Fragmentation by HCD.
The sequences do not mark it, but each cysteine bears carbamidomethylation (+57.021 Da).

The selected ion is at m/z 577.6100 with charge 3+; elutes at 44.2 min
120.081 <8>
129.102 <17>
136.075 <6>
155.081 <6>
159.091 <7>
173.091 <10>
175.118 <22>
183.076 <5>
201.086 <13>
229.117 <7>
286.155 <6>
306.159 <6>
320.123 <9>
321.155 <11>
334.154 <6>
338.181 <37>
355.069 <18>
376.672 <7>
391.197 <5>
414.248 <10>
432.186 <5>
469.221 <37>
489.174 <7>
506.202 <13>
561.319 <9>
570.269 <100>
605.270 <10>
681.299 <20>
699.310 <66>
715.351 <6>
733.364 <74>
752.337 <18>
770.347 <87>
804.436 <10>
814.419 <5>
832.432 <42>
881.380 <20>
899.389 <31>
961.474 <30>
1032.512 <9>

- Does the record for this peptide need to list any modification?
  None.

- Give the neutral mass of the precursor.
  Evaluating 3 × (m/z − 1.00728) gives 1729.808 Da.

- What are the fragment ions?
  y1 +R (175.12), y2 +Y (338.18), y3 +M (469.22), y4 +T (570.27), y5 +E (699.31), y6 +A (770.35), y7 +E (899.39), y12²⁺ (752.34), b3 +KVW (414.25), b4 +F (561.32), b6 +GD (733.36), b7 +V (832.43), b8 +E (961.47), b9 +A (1032.51), y2-NH3 (321.16), y5-H2O (681.30), y6-H2O²⁺ (376.67), y7-H2O (881.38), b6-H2O (715.35), b7-H2O (814.42), a7 (804.44), int EA-CO (173.09), int EA-H2O (183.08), int EA (201.09), int VE (229.12), int VW (286.16), int WF-CO (306.16), int FGD (320.12), int WF (334.15), int WFGD (506.20), immonium F (120.08), immonium Y (136.08), immonium W (159.09)

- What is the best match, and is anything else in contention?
  KVWFGDVEAETMYR
ID confidence: 0.99
Alternative assignments: none in contention